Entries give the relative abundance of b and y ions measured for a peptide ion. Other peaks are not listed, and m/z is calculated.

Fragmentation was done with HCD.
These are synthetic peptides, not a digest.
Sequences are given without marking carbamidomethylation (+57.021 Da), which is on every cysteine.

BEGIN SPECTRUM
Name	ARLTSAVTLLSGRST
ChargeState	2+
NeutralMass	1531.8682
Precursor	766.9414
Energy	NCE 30
663.896=100 = b13++;
120.066=42 = y1;
707.412=39 = b14++;
1305.737=36 = y13;
834.468=36 = y8;
228.146=33 = b2;
1026.631=24 = b10;
1091.605=23 = y11;
699.415=20 = b7;
1192.653=19 = y12;
507.252=19 = y5;
800.462=17 = b8;
733.420=15 = y7;
933.536=14 = y9;
913.547=14 = b9;
1004.573=13 = y10;
620.336=11 = y6;
207.098=9 = y2;
1113.663=8 = b11;
731.423=8 = y14++;
420.220=7 = y4;
341.230=6 = b3;
442.277=5 = b4;
513.819=5 = b10++;
457.277=5 = b9++;
529.309=5 = b5;
400.735=4 = b8++
END SPECTRUM

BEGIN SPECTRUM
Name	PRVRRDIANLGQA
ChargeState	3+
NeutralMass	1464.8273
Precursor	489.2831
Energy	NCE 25
624.868=100 = b11++;
688.897=64 = b12++;
596.357=23 = b10++;
390.733=23 = b6++;
539.815=16 = b9++;
218.114=12 = y2;
482.794=6 = b8++;
275.135=6 = y3;
447.275=5 = b7++;
686.383=4 = y7;
333.220=3 = b5++;
388.219=2 = y4
END SPECTRUM

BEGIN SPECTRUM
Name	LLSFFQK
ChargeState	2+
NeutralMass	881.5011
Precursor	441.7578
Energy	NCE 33
656.340=100 = y5;
769.424=30 = y6;
422.240=30 = y3;
227.175=26 = b2;
147.113=20 = y1;
275.171=19 = y2;
569.308=10 = y4
END SPECTRUM

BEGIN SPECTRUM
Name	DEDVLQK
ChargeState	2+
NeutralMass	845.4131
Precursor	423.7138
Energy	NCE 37
147.113=100 = y1;
245.077=95 = b2;
360.104=78 = b3;
388.255=71 = y3;
275.171=54 = y2;
602.351=52 = y5;
487.324=34 = y4
END SPECTRUM

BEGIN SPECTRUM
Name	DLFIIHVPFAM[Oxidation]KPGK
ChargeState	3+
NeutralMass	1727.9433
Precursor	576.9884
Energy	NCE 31
577.324=100 = b10++;
750.923=31 = y13++;
891.476=30 = y8;
229.118=19 = b2;
677.389=12 = y12++;
564.305=9 = y10++;
620.847=9 = y11++;
147.113=9 = y1;
376.187=8 = b3;
446.241=6 = y8++;
301.187=6 = y3;
990.544=4 = y9;
647.354=4 = y6;
739.414=3 = b6;
489.271=3 = b4;
794.423=3 = y7;
576.317=2 = y5;
324.181=1 = y6++
END SPECTRUM

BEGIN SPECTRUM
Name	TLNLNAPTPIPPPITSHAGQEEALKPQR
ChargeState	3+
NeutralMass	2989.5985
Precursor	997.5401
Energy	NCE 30
978.518=100 = y18++;
929.992=20 = y17++;
329.182=15 = b3;
881.466=9 = y16++;
400.230=9 = y3;
1956.030=8 = y18;
175.119=8 = y1;
627.346=8 = b6;
215.139=6 = b2;
1182.637=5 = y22++;
442.266=5 = b4;
1155.612=5 = y10;
1363.708=5 = y12;
528.325=4 = y4;
1761.924=4 = y16;
1858.977=4 = y17;
1450.740=4 = y13;
1083.587=3 = y20++;
1551.787=2 = y14;
724.399=2 = b7
END SPECTRUM

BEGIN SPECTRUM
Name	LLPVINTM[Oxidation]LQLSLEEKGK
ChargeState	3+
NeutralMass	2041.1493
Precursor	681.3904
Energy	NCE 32
790.430=100 = y7;
908.498=83 = y16++;
810.437=77 = y14++;
903.515=68 = y8;
227.175=44 = b2;
590.314=38 = y5;
703.398=34 = y6;
753.895=29 = y13++;
461.272=27 = y4;
332.229=26 = y3;
204.134=24 = y2;
1031.573=24 = y9;
859.971=19 = y15++;
696.874=16 = y12++;
1144.657=15 = y10;
395.719=14 = y7++;
147.113=13 = y1;
452.261=11 = y8++;
1506.783=10 = y13;
646.350=6 = y11++;
1392.740=6 = y12;
516.290=6 = y9++;
1291.693=5 = y11;
572.832=4 = y10++;
352.203=3 = y6++;
324.228=2 = b3;
423.297=2 = b4;
1619.867=2 = y14
END SPECTRUM

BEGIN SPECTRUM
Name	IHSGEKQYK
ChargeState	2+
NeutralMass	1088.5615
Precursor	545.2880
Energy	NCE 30
839.426=100 = y7;
488.746=94 = y8++;
251.150=60 = b2;
752.394=14 = y6;
147.113=14 = y1;
310.176=10 = y2;
338.182=9 = b3;
566.330=8 = y4;
943.463=5 = b8;
420.217=3 = y7++;
438.235=3 = y3;
976.485=3 = y8;
780.400=3 = b7;
652.341=2 = b6;
472.235=2 = b8++;
524.246=2 = b5
END SPECTRUM

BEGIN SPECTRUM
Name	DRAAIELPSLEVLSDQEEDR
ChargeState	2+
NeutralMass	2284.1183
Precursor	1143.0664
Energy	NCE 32
676.290=100 = y5;
1085.553=99 = y19++;
175.119=75 = y1;
656.336=40 = b6;
1609.843=28 = b15;
290.146=26 = y2;
769.420=23 = b7;
1516.713=20 = y13;
1090.501=16 = y9;
272.135=12 = b2;
1195.632=11 = b11;
419.188=10 = y3;
1629.797=10 = y14;
878.349=5 = y7
END SPECTRUM

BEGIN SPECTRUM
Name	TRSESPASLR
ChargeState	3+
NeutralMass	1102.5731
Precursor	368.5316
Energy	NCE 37
446.272=100 = y4;
375.235=91 = y3;
175.119=91 = y1;
474.231=85 = b4;
561.263=68 = b5;
543.325=44 = y5;
258.156=27 = b2;
272.166=23 = y5++;
345.188=23 = b3;
288.203=15 = y2;
630.357=2 = y6;
501.770=2 = y9++
END SPECTRUM

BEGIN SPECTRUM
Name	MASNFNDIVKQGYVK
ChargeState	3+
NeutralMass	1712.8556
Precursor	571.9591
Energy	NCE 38
147.113=100 = y1;
821.488=54 = y7;
722.420=53 = y6;
203.085=47 = b2;
594.325=39 = y5;
466.266=35 = y4;
246.181=34 = y2;
934.572=23 = y8;
1049.599=18 = y9;
1163.642=17 = y10;
582.325=10 = y10++;
655.859=8 = y11++;
290.117=8 = b3;
653.316=7 = b12++;
1310.710=7 = y11;
409.245=6 = y3
END SPECTRUM

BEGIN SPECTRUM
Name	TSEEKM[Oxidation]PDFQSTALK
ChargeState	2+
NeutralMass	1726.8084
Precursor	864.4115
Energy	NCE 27
1006.520=100 = y9;
722.303=32 = b6;
1153.556=32 = y10;
447.172=23 = b4;
575.267=17 = b5;
794.441=16 = y7;
641.329=12 = y11++;
705.850=12 = y12++;
147.113=9 = y1;
519.314=9 = y5;
260.197=8 = y2;
770.372=8 = y13++;
318.130=7 = b3;
1281.651=7 = y11;
331.234=6 = y3;
432.282=5 = y4;
189.087=5 = b2;
934.382=5 = b8;
647.372=5 = y6;
813.888=4 = y14++;
605.258=3 = b10++;
1468.626=3 = b13;
1209.509=3 = b10;
909.468=3 = y8;
1581.710=3 = b14;
734.817=2 = b13++;
1081.451=2 = b9;
648.774=2 = b11++;
1397.589=2 = b12;
1410.693=2 = y12;
791.359=2 = b14++;
577.282=1 = y10++
END SPECTRUM